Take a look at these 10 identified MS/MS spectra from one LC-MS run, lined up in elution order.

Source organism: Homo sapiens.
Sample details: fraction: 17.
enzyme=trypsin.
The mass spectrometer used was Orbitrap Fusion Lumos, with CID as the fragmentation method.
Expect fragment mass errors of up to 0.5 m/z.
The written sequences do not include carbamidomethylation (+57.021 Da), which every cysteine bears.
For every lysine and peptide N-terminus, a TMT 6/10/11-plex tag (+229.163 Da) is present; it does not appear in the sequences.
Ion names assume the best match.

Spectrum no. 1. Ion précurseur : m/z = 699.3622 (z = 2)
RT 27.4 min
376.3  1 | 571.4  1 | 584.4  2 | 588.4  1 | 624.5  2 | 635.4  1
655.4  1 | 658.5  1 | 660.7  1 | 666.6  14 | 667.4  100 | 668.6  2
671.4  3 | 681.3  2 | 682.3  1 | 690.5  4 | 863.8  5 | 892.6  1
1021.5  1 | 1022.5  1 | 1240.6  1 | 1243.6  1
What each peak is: y1 376.3; b6 1022.5; p-H2O^2 690.5
Candidate sequences:
1. M[Oxidation]EQCVEK [90%]
Modified residues: oxidation on M1
Error: +0.2 ppm
Explained intensity: 4%
Neutral mass: 1396.710 Da

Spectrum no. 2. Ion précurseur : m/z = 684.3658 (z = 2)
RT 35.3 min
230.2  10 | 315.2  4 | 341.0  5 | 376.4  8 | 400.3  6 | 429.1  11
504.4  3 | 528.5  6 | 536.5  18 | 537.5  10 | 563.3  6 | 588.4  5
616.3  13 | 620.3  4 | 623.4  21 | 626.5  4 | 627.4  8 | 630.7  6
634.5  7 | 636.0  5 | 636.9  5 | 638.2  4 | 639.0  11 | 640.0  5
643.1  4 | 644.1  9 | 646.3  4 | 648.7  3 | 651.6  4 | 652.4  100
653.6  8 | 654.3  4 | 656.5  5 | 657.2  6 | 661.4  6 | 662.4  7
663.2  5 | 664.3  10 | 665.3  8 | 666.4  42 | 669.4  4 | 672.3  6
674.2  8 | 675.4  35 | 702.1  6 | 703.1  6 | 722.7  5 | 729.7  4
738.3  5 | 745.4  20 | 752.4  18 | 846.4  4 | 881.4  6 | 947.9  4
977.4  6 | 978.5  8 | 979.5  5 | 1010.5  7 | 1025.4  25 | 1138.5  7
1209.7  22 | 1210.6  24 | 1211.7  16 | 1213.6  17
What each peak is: y1 376.4; y3 623.4; y4 752.4; y5 881.4; y7 1025.4; b2 400.3; b4 616.3; b5 745.4; a1 315.2; a4 588.4; p-H2O^2 675.4
Candidate sequences:
1. LGSEESCK [99%]
Modified residues: only the fixed ones
Error: +0.2 ppm
Explained intensity: 24%
Neutral mass: 1366.717 Da

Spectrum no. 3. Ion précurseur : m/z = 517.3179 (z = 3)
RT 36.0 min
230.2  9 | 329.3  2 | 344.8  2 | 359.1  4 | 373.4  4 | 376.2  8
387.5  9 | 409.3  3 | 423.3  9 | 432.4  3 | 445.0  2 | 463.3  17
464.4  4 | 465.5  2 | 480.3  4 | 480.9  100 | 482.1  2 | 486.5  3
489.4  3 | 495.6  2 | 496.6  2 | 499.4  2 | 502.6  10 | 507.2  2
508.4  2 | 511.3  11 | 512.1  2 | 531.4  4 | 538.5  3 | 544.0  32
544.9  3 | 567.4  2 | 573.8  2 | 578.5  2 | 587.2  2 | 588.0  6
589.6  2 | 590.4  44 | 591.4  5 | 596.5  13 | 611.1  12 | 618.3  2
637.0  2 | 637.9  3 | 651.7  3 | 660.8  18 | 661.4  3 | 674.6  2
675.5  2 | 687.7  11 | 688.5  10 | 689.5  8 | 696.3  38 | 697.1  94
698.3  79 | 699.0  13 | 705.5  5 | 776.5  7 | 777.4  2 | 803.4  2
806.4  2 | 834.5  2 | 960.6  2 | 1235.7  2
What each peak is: y1 376.2; y2 489.4; y3 590.4; y4 705.5; y5 834.5; y6^2 596.5; b3^2 423.3; b4 960.6; b4^2 480.9; b5^2 531.4; p-H2O^3 511.3; y3+i 591.4
Candidate sequences:
1. EKEDTIK [99%]
Modified residues: only the fixed ones
Error: -0.8 ppm
Explained intensity: 31%
Neutral mass: 1548.932 Da

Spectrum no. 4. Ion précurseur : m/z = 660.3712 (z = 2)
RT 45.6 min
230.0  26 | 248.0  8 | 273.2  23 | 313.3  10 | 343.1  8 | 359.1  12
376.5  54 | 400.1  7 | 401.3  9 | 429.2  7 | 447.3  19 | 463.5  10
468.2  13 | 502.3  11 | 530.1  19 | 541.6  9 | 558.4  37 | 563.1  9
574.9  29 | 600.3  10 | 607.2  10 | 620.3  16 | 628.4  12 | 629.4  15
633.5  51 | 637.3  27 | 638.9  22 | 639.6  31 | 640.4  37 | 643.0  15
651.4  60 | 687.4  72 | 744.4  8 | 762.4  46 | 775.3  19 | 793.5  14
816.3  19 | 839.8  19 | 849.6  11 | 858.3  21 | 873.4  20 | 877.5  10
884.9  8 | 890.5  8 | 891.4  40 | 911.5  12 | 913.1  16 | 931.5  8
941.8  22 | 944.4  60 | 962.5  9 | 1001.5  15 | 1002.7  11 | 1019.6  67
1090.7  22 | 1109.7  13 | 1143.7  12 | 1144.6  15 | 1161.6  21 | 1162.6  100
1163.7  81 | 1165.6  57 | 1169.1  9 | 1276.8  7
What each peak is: y1 376.5; y2 447.3; y3 633.5; y4 762.4; y5 891.4; y6 1019.6; b2 429.2; b3 558.4; b4 687.4; b5 873.4; b6 944.4; y4-H2O 744.4; y6-H2O 1001.5; a1 273.2; a2 401.3; p-H2O^2 651.4
Candidate sequences:
1. AQEEWAK [99%]
Modified residues: only the fixed ones
Error: -0.6 ppm
Explained intensity: 39%
Neutral mass: 1318.728 Da

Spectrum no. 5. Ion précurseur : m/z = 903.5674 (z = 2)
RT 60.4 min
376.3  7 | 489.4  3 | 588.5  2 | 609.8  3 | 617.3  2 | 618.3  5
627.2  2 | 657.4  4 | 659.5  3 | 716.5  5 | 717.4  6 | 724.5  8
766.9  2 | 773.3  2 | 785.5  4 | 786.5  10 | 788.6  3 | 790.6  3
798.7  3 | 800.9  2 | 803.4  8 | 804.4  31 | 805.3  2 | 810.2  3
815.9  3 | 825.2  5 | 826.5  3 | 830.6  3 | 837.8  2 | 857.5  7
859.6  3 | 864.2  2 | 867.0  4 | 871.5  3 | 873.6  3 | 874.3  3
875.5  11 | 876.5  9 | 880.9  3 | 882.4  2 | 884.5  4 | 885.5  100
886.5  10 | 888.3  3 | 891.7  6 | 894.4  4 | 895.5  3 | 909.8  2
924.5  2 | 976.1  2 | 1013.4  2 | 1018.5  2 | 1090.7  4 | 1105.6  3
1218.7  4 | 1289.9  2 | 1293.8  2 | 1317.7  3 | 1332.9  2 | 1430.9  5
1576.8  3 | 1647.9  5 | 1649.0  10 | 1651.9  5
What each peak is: y1 376.3; y2 489.4; y3 588.5; y5 788.6; y6 859.6; y9 1090.7; y10^2 724.5; b2 716.5; b6 1018.5; b7 1105.6; b8 1218.7; b9 1317.7; b10 1430.9
Candidate sequences:
1. EKGSSASLVLK [90%]
Modified residues: only the fixed ones
Error: -1.6 ppm
Explained intensity: 14%
Neutral mass: 1805.120 Da

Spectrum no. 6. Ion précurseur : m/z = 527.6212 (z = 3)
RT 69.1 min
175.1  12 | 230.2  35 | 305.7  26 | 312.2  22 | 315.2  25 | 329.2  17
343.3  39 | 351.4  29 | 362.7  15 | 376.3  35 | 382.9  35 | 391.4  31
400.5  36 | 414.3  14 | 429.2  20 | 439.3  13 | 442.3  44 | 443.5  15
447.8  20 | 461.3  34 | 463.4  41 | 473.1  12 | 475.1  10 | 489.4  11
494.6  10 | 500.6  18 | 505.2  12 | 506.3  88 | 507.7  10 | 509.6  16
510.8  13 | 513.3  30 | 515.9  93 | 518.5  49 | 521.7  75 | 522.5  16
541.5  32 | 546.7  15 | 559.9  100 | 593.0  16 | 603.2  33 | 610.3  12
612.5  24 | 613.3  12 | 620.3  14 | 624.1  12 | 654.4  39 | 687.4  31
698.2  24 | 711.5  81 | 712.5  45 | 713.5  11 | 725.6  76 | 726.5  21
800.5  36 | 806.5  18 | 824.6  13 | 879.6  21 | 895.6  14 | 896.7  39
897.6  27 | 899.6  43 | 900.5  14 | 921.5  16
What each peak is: y1 376.3; y2 463.4; y3 610.3; y4^2 362.7; y5^2 391.4; y6^2 447.8; b4 687.4; b5 800.5; b6^2 429.2; b8^2 559.9; p-H2O^3 521.7
Candidate sequences:
1. EWAALGNM[Oxidation]SK [99%]
Modified residues: oxidation on M8
Error: -1.0 ppm
Explained intensity: 22%
Neutral mass: 1579.842 Da

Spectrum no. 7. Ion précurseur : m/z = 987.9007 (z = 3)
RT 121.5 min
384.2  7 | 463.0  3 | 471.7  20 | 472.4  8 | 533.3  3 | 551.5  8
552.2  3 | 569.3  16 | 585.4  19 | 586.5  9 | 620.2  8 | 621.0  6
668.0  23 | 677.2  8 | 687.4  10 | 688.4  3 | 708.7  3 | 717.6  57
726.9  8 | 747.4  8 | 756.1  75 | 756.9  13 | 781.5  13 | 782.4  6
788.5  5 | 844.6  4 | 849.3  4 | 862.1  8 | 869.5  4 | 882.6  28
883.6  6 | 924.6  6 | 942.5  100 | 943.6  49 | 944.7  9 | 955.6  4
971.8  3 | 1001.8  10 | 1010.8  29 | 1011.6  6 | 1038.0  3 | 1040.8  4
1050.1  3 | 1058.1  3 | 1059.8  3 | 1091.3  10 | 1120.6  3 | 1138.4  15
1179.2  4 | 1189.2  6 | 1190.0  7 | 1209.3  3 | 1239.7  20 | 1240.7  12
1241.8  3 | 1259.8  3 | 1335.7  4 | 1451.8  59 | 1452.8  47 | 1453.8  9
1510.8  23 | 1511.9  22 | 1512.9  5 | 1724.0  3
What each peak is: y4 687.4; y5 788.5; y7 942.5; y7^2 471.7; y10 1239.7; y13 1510.8; y13^2 756.1; y19^2 1040.8; y20^2 1091.3; y22^2 1189.2; b3 585.4; b5 781.5; b6 882.6; b12 1451.8; b15^2 862.1; b18^2 1010.8; b21^2 1138.4; y7-H2O 924.6; b11-NH3 1335.7; b12-H2O^2 717.6; b18-H2O^2 1001.8; b19-H2O^2 1050.1; y13-NH3^2 or y13-H2O^2 747.4; b3+i 586.5; y4+i 688.4; b5+i 782.4; b6+i 883.6; y7+i 943.6; y10+i 1240.7; b12+i 1452.8; y13+i 1511.9
Candidate sequences:
1. IEIPVTPTGQSVPSSPSIPGTPTLK [90%]
Modified residues: only the fixed ones
Error: -1.3 ppm
Explained intensity: 78%
Neutral mass: 2960.680 Da

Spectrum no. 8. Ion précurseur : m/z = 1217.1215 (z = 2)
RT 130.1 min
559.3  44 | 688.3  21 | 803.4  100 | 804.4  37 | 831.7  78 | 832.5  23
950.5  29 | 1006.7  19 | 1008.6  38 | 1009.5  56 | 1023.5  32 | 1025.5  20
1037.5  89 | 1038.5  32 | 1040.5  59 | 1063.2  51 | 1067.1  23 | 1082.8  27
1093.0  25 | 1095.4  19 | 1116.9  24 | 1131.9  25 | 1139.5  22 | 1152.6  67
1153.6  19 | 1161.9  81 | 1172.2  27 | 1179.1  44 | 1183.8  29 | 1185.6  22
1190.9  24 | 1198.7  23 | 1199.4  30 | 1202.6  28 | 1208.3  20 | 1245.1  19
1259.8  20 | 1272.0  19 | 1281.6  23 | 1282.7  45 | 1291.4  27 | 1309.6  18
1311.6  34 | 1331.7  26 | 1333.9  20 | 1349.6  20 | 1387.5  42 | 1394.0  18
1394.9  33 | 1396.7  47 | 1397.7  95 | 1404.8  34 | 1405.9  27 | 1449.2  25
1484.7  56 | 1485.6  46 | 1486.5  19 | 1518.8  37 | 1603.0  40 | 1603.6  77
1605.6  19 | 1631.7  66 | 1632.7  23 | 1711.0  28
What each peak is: y9 1008.6; y11 1152.6; y13 1396.7; b3 559.3; b4 688.3; b5 803.4; b6 950.5; b7 1037.5; b9 1281.6; a7 1009.5; p-H2O^2 1208.3; b5+i 804.4; b7+i 1038.5; y11+i 1153.6
Candidate sequences:
1. LTDEDFSPFGSGGGLFSGGK [90%]
Modified residues: only the fixed ones
Error: +0.8 ppm
Explained intensity: 27%
Neutral mass: 2432.228 Da

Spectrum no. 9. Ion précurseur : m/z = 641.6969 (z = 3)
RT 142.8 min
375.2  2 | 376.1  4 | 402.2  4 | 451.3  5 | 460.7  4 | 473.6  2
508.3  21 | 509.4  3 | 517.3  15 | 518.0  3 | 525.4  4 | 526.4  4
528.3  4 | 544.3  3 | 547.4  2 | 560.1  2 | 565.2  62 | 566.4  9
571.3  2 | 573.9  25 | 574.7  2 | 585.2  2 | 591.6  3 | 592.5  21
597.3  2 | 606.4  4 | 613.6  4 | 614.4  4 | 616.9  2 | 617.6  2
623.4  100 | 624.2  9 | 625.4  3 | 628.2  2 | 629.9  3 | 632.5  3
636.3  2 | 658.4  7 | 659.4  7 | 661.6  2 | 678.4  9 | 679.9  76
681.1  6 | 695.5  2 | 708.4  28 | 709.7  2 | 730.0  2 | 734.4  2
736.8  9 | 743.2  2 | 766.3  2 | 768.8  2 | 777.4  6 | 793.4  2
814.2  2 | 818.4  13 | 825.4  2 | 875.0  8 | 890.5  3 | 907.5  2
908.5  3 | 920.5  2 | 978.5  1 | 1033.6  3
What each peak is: y3 451.3; y4 508.3; y5 565.2; y6 678.4; y7 777.4; y8 890.5; b6 920.5; b7 1033.6; b7^2 517.3; b8^2 573.9; b9^2 623.4; b10^2 679.9; b12^2 736.8; b13^2 818.4; b14^2 875.0; b11^2 or y13-H2O^2 708.4; y4+i 509.4; y5+i 566.4
Candidate sequences:
1. YPTAEEILVLGGYLR [99%]
Modified residues: only the fixed ones
Error: -1.4 ppm
Explained intensity: 72%
Neutral mass: 1922.069 Da

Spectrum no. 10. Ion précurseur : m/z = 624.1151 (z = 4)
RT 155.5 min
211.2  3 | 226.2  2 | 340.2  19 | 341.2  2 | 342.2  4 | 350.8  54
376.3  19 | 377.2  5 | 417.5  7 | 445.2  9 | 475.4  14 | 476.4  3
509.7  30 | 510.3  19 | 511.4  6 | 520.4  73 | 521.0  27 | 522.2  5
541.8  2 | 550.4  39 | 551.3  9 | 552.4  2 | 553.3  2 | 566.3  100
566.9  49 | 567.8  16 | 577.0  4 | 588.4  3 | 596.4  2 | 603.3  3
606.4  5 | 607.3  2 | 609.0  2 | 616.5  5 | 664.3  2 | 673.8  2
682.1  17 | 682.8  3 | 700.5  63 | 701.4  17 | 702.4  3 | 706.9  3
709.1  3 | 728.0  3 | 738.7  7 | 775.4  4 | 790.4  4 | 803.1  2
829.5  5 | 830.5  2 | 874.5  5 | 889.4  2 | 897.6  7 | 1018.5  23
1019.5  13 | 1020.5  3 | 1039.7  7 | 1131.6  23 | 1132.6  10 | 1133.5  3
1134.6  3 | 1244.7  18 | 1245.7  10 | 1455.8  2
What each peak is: y1 376.3; y2 475.4; y3 603.3; y4 700.5; y4^2 350.8; y5 829.5; y7 1039.7; y7^2 520.4; y8^2 577.0; y10^2 682.1; y11^2 738.7; y12^2 803.1; b3 588.4; b5 790.4; b6 889.4; b6^2 445.2; b7 1018.5; b7^2 509.7; b8 1131.6; b8^2 566.3; b9 1244.7; b11^2 728.0; b14^2 897.6; y9-H2O^2 616.5; y1+i 377.2; y2+i 476.4; y4+i 701.4; y5+i 830.5; b7+i 1019.5; b8+i 1132.6; b9+i 1245.7
Candidate sequences:
1. MNLSDVELIPLPLEPQVK [99%]
Modified residues: only the fixed ones
Error: -0.7 ppm
Explained intensity: 68%
Neutral mass: 2492.431 Da